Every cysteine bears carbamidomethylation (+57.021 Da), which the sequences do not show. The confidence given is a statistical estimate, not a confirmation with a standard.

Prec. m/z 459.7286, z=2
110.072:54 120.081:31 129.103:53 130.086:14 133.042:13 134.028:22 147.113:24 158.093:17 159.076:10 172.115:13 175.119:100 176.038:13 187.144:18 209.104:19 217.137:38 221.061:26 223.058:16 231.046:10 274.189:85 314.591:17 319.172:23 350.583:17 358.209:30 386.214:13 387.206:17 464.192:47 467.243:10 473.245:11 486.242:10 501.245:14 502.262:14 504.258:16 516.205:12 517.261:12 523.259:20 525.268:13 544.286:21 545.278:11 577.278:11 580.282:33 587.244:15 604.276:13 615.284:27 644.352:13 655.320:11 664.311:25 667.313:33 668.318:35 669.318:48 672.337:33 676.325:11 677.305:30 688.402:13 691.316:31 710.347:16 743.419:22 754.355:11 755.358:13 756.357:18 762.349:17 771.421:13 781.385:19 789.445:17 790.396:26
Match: LNSSMGPGR 90%
Mods: none; Elemental formula: C36H63N13O13S; Calculated monoisotopic mass: 917.4389 Da; Mass error: +4.1 ppm; Share of listed intensity explained: 14%; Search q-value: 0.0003; Protein's organism: Bos taurus
Explained peaks:
158.09 → y1-NH3
175.12 → y1
386.21 → y4
516.21 → b5-NH3
517.26 → y5
604.28 → y6
691.32 → y7

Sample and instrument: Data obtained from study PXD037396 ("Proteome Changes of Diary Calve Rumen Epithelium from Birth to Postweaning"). Biological source: Bos taurus. For digestion, trypsin was used. MS2 spectra: HCD, acquired on Q Exactive HF.